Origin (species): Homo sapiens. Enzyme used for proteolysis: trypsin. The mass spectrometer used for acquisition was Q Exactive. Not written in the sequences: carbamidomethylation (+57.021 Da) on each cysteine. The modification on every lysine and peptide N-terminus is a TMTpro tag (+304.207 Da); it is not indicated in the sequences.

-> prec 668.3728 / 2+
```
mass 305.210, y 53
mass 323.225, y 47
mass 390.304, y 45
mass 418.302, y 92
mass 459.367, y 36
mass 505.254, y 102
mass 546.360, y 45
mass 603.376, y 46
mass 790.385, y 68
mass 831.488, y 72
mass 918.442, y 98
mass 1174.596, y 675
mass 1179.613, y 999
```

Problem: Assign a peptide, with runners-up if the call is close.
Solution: LQGVECGLR (0.99)

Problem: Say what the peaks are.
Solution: 505.25 = y4; 790.39 = y7; 918.44 = y8; 418.30 = b1; 546.36 = b2; 603.38 = b3; 831.49 = b5; 390.30 = a1

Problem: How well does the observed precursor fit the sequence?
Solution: The calculated m/z comes out at 668.3723, for an error of +0.7 ppm.

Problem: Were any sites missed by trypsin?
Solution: Missed cleavages: none.